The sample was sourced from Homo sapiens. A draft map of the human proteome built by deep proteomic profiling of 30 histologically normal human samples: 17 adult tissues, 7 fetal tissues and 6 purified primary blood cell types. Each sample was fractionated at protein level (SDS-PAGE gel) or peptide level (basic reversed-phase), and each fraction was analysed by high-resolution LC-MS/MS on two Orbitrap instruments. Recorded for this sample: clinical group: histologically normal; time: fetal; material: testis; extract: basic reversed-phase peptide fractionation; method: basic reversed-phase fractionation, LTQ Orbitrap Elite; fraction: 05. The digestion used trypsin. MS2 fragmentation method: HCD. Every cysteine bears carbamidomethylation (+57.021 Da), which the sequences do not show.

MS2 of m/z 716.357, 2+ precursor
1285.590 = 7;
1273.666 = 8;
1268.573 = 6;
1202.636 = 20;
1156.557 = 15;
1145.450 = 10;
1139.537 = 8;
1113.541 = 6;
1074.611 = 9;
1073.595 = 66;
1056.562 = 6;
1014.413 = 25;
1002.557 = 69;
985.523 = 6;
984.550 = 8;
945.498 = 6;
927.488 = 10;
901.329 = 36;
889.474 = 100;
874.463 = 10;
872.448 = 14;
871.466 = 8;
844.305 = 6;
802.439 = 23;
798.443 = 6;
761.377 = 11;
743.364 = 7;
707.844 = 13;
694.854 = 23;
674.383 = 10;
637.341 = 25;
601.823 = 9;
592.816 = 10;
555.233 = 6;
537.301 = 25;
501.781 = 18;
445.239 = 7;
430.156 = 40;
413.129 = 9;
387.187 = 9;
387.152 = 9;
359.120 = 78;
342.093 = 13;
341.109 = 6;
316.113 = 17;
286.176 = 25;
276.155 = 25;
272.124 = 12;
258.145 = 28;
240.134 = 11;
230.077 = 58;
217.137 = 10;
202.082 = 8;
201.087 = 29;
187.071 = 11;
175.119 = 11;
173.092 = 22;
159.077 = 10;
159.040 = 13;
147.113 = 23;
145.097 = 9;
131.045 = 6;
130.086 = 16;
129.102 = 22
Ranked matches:
  [+43.0058]-DAEALSQRLEEK (confident, 99%)
Modified residues: carbamylation on the N-terminus
Formula: C58H98N18O24
Theoretical neutral mass: 1430.7001 Da
Bond coverage: 9 of 11
Protein match: Myosin-10 (MYH10, P35580)
Position in protein: 1400-1411
Observed mass: 1430.699 Da
Residues whose order the peaks leave open: R8-E10
Identified fragments:
1285.590 = 7 = b11;
1273.666 = 8 = y11;
1268.573 = 6 = b11-17;
1202.636 = 20 = y10;
1156.557 = 15 = b10;
1145.450 = 10 = ?;
1139.537 = 8 = b10-17;
1113.541 = 6 = ?;
1074.611 = 9 = ?;
1073.595 = 66 = y9;
1056.562 = 6 = y9-17;
1014.413 = 25 = ?;
1002.557 = 69 = y8;
985.523 = 6 = y8-17;
984.550 = 8 = y8-18;
945.498 = 6 = ?;
927.488 = 10 = ?;
901.329 = 36 = ?;
889.474 = 100 = y7;
874.463 = 10 = ?;
872.448 = 14 = y7-17;
871.466 = 8 = y7-18;
844.305 = 6 = ?;
802.439 = 23 = y6;
798.443 = 6 = ?;
761.377 = 11 = ?;
743.364 = 7 = ?;
707.844 = 13 = precursor-17^2;
694.854 = 23 = ?;
674.383 = 10 = y5;
637.341 = 25 = y11^2;
601.823 = 9 = y10^2;
592.816 = 10 = y10-18^2;
555.233 = 6 = ?;
537.301 = 25 = y9^2;
501.781 = 18 = y8^2;
445.239 = 7 = y7^2;
430.156 = 40 = b4;
413.129 = 9 = ?;
387.187 = 9 = y3-18;
387.152 = 9 = ?;
359.120 = 78 = b3;
342.093 = 13 = ?;
341.109 = 6 = b3-18;
316.113 = 17 = ?;
286.176 = 25 = ?;
276.155 = 25 = y2;
272.124 = 12 = internal-AEA;
258.145 = 28 = y2-18;
240.134 = 11 = ?;
230.077 = 58 = b2;
217.137 = 10 = ?;
202.082 = 8 = a2;
201.087 = 29 = internal-AE;
187.071 = 11 = ?;
175.119 = 11 = ?;
173.092 = 22 = internal-AE-28;
159.077 = 10 = ?;
159.040 = 13 = b1;
147.113 = 23 = y1;
145.097 = 9 = ?;
131.045 = 6 = a1;
130.086 = 16 = y1-17;
129.102 = 22 = y1-18